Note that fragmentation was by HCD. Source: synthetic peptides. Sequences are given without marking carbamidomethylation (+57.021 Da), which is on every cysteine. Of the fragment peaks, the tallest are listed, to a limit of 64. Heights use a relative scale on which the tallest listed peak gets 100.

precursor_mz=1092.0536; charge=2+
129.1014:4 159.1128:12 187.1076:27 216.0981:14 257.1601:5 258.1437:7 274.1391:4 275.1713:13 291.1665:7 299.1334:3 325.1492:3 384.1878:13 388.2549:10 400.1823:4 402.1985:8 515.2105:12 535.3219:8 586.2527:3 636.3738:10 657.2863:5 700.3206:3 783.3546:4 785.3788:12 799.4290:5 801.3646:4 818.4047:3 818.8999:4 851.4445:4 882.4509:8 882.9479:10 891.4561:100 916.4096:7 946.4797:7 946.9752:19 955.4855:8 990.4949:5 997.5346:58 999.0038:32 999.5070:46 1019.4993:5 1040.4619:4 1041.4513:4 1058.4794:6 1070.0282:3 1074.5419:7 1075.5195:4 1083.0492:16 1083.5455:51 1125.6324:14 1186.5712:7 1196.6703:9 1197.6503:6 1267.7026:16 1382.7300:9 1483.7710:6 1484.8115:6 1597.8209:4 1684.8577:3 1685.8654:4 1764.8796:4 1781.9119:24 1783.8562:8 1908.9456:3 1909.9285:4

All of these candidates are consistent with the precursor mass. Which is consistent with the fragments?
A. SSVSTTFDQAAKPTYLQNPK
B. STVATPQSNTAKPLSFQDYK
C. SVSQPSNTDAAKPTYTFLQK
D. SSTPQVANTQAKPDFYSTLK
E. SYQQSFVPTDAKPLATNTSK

Answer: C
b and y ions matched in the spectrum: 3 for A, 2 for B, 26 for C, 1 for D and 0 for E.

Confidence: secure
Interpreted peaks:
275.1713,y(2)
388.2549,y(3)
535.3219,y(4)
636.3738,y(5)
799.4290,y(6)
997.5346,y(8)
1125.6324,y(9)
1196.6703,y(10)
1267.7026,y(11)
1382.7300,y(12)
1483.7710,y(13)
1597.8209,y(14)
1684.8577,y(15)
1781.9119,y(16)
891.4561,y(16)++
955.4855,y(17)++
999.0038,y(18)++
187.1076,b(2)
274.1391,b(3)
402.1985,b(4)
700.3206,b(7)
801.3646,b(8)
916.4096,b(9)
1058.4794,b(11)
1186.5712,b(12)
1908.9456,b(18)
129.1014,y(1)-H2O
257.1601,y(2)-H2O
258.1437,y(2)-NH3
1764.8796,y(16)-NH3
882.4509,y(16)-H2O++
882.9479,y(16)-NH3++
946.4797,y(17)-H2O++
946.9752,y(17)-NH3++
990.4949,y(18)-NH3++
384.1878,b(4)-H2O
783.3546,b(8)-H2O
1040.4619,b(11)-H2O
1041.4513,b(11)-NH3
159.1128,a(2)
1083.0492,parent-H2O++
1083.5455,parent-NH3++
216.0981,int(SQ)
299.1334,int(PSN)
400.1823,int(SQPS)
515.2105,int(PSNTD)
999.5070,y(18)++ 13C
1685.8654,y(15) 13C